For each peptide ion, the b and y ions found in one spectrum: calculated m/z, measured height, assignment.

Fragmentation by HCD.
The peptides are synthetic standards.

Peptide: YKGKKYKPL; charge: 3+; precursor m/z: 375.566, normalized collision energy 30
132.1019 7 y_1
229.1547 100 y_2
292.1656 28 b_2
303.1921 5 b_5++
324.7076 5 y_5++
349.1870 3 b_3
357.2496 10 y_3
388.7551 5 y_6++
417.2658 46 y_7++
448.7713 10 b_7++
477.2820 13 b_4
481.3133 61 y_8++
497.2976 3 b_8++
520.3130 10 y_4
605.3770 20 b_5
648.4079 13 y_5
833.5244 5 y_7
896.5353 3 b_7

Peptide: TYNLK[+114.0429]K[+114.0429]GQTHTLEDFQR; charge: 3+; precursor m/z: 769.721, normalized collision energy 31
175.1190 15 y_1
265.1183 34 b_2
379.1612 37 b_3
450.2459 33 y_3
492.2453 8 b_4
523.2567 5 y_8++
565.2729 12 y_4
573.7805 10 y_9++
637.8098 5 y_10++
666.3206 46 y_11++
694.3155 18 y_5
734.3832 6 b_5
787.3895 74 y_12++
807.3995 25 y_6
908.4472 100 y_7
965.0005 43 y_14++
976.5211 6 b_6
1022.0220 54 y_15++
1045.5061 16 y_8
1331.6339 13 y_11

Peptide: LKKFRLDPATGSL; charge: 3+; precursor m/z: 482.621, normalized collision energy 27
132.1019 47 y_1
219.1339 20 y_2
242.1863 7 b_2
276.1554 2 y_3
451.2845 11 b_7++
499.8109 2 b_8++
535.3295 20 b_9++
585.8533 23 b_10++
614.3641 58 b_11++
657.8801 100 b_12++
666.8853 1 y_12++
901.5618 9 b_7
929.5051 2 y_9

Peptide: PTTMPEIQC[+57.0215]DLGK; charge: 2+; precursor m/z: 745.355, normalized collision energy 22
199.1077 8 b_2
300.1554 15 b_3
431.1959 38 b_4
530.2606 8 y_9++
1059.5139 100 y_9
1190.5544 8 y_10
1291.6021 15 y_11

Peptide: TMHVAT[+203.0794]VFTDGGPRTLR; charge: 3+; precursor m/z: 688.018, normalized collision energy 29
175.1190 14 y_1
233.0954 5 b_2
370.1544 100 b_3
378.7274 71 y_7++
469.2228 42 b_4
540.2599 18 b_5
560.2989 19 y_10++
609.8331 16 y_11++
756.4475 29 y_7
761.8967 15 y_12++
797.4152 54 y_13++
844.3869 5 b_6
846.9494 27 y_14++
915.4789 15 y_15++

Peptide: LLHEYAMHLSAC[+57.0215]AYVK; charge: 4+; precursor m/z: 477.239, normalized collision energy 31
147.1128 89 y_1
205.1259 5 y_3++
227.1754 9 b_2
246.1812 69 y_2
247.1421 6 b_4++
320.6598 8 y_5++
364.2343 32 b_3
399.2025 7 b_10+++
409.2445 70 y_3
480.2816 98 y_4
493.2769 10 b_4
498.2420 100 b_8++
524.7659 7 y_9++
554.7841 39 b_9++
560.5938 22 y_14+++
590.2861 8 y_10++
598.3000 84 b_10++
625.8046 21 y_11++
633.8186 34 b_11++
640.3123 26 y_5
711.3494 17 y_6
727.3774 23 b_6
771.8576 16 y_13++
798.3815 32 y_7
858.4178 25 b_7
911.4655 20 y_8

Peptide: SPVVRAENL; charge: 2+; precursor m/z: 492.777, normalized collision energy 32
132.1019 14 y_1
185.0921 39 b_2
246.1448 8 y_2
284.1605 16 b_3
370.2085 4 b_7++
383.2289 3 b_4
427.2299 4 b_8++
449.2613 29 y_8++
539.3300 7 b_5
602.3256 25 y_5
610.3671 3 b_6
701.3940 89 y_6
739.4097 22 b_7
800.4625 100 y_7
853.4526 24 b_8
897.5153 11 y_8

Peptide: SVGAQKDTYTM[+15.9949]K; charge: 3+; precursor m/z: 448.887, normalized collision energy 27
147.1128 3 y_1
187.1077 20 b_2
244.1292 2 b_3
294.1482 3 y_2
395.1959 4 y_3
443.2249 1 b_5
451.7180 2 y_7++
515.7473 3 y_8++
551.2659 4 y_9++
558.2592 3 y_4
579.7766 100 y_10++
629.3108 2 y_11++
659.3069 3 y_5
774.3339 5 y_6
902.4288 4 y_7

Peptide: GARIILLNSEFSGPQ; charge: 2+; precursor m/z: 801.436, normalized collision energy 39
129.0659 2 b_2
147.0764 24 y_1
244.1292 100 y_2
285.1670 9 b_3
301.1506 22 y_3
388.1827 4 y_4
398.2510 4 b_4
511.3351 6 b_5
624.4191 7 b_6
737.5032 5 b_7
851.5461 4 b_8
938.5782 2 b_9
1067.6207 10 b_10
1214.6892 2 b_11
1301.7212 2 b_12
1358.7427 5 b_13

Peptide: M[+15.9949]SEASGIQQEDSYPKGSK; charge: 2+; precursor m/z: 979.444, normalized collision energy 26
235.0747 23 b_2
291.1663 25 y_3
364.1173 23 b_3
435.1544 25 b_4
516.3140 100 y_5
522.1865 13 b_5
579.2079 8 b_6
679.3774 14 y_6
692.2920 33 b_7
762.3704 7 y_14++
766.4094 54 y_7
797.8890 18 y_15++
820.3505 6 b_8
862.4103 30 y_16++
881.4363 18 y_8
906.3912 14 b_17++
948.4091 15 b_9
1010.4789 16 y_9
1077.4517 6 b_10
1138.5375 29 y_10
1192.4786 23 b_11
1266.5961 45 y_11
1436.7015 21 y_13
1442.5740 22 b_13
1523.7336 23 y_14
1594.7708 6 y_15